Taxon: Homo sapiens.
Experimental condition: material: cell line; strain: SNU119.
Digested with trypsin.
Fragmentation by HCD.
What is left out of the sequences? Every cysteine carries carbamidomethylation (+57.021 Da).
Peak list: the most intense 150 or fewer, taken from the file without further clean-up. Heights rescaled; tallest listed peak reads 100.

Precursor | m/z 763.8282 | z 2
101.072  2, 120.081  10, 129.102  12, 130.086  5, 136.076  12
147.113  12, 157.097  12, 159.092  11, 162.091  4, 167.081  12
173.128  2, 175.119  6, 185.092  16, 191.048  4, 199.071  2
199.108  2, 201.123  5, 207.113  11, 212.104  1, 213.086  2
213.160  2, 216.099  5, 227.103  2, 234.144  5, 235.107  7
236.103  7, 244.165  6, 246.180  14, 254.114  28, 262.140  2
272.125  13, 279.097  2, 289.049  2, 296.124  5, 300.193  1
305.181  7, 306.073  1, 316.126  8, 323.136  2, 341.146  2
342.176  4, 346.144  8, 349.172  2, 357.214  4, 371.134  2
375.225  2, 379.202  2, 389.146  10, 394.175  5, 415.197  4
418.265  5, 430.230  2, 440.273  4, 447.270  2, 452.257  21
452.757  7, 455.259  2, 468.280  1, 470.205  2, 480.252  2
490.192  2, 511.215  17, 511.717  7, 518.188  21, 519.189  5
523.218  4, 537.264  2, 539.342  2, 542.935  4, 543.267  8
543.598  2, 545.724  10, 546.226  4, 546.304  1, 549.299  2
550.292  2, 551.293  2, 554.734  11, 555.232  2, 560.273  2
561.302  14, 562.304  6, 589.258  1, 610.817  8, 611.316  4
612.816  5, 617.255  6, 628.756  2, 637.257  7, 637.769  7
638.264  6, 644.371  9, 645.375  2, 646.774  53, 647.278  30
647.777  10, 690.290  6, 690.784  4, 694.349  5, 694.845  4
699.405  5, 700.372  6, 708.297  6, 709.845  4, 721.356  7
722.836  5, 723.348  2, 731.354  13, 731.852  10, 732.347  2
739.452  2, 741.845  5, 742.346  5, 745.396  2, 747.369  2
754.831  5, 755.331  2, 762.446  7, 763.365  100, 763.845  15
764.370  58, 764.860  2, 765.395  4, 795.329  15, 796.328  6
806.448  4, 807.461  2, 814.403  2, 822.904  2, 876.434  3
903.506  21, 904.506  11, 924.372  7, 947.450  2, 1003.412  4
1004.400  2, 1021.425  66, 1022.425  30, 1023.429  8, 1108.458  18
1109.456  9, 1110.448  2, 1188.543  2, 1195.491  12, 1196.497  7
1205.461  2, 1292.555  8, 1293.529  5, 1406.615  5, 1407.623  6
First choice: FSPSSPESANECSK 0.99
Calculated monoisotopic mass: 1525.6355 Da
Error: +4.2 ppm
Matched intensity: 43%
Bonds covered: 13 of 13
From protein: Exophilin-5 (EXPH5, Q8NEV8)
Residues: 1070-1083
Species: Homo sapiens
Measured neutral mass: 1525.642 Da
Residues the ladder does not order: none
Identified fragments:
ion	m/z
imm. F	120.081
y1-18	129.102
y1-17	130.086
y1	147.113
SP-28 internal	157.097
SP-18 internal	167.081
SP internal	185.092
PE-28 internal	199.108
a2	207.113
PE internal	227.103
y2	234.144
b2	235.107
SPS-18 internal	254.114
SPS internal	272.125
y3	394.175
y9^2+	511.215
y9^2+ iso1	511.717
y4	523.218
y10-18^2+	545.724
y10-18^2+ iso1	546.226
y10^2+	554.734
y10^2+ iso1	555.232
y5	637.257
y12-18^2+	637.769
y12^2+	646.774
y12^2+ iso1	647.278
y12^2+ iso2	647.777
y13^2+	690.290
y6	708.297
y7	795.329
y7 iso1	796.328
y8	924.372
y9-18	1003.412
y9-17	1004.400
y9	1021.425
y9 iso1	1022.425
y9 iso2	1023.429
y10	1108.458
y10 iso1	1109.456
y11	1195.491
y11 iso1	1196.497